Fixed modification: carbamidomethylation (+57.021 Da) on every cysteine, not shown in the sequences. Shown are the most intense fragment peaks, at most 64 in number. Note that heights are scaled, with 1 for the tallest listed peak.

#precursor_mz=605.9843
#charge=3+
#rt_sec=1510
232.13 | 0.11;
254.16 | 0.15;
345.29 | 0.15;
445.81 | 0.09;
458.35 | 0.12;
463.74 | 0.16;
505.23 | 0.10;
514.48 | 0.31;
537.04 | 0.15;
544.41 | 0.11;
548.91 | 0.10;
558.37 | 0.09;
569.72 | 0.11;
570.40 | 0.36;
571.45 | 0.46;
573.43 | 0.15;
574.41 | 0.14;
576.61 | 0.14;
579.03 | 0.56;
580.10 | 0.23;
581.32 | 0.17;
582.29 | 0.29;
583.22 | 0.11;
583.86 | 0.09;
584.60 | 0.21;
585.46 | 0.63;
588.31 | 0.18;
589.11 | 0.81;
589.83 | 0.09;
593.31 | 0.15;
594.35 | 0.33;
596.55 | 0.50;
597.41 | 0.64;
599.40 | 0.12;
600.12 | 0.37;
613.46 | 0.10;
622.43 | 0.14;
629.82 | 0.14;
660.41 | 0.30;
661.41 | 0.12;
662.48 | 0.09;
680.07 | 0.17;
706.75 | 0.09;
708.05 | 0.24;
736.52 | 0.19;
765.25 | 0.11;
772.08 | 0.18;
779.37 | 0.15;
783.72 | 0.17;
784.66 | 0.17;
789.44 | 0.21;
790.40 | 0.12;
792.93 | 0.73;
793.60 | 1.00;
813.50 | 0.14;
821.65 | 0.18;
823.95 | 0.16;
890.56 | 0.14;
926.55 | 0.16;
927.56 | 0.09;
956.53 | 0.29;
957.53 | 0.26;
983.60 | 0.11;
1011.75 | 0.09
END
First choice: ACGLRPGTLTESDIAVR
How sure: 99%
Modified residues: only the fixed ones | Chemical formula: C75H130N24O26S | Bond coverage: 12 of 16 | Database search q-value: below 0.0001 | From protein: NAD(FAD)-utilizing dehydrogenase (B2M23_15000, A0AAC9W4B9) | Location: 27-43 | Order not fixed by the main ion series: A1-C2, G3-L4, P6-T8
Fragment ions: y3 +AVR 345.29 | y4 +I 458.35 | y5 +D 573.43 | y6 +S 660.41 | y7 +E 789.44 | y8 +T 890.56 | y8++ 445.81 | y12++ 629.82 | y13++ +R 708.05 | y15++ +GL 792.93 | b2 +AC 232.13 | b5 +GLR 558.37 | b8 +PGT 813.50 | b9 +L 926.55 | b9++ 463.74 | b10++ +T 514.48 | b11++ +E 579.03 | b12++ +S 622.43 | b13++ +D 680.07 | b14++ +I 736.52 | b15++ +A 772.08 | b16++ +V 821.65 | precursor-H2O+++ 600.12 | y6 13C 661.41 | y7 13C 790.40 | b9 13C 927.56

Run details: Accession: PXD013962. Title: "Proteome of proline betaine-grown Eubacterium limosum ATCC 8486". Biological source: Eubacterium limosum. The proteins were cleaved with trypsin. Spectrometer: Orbitrap Fusion. Fragment m/z values are accurate only to about 0.5.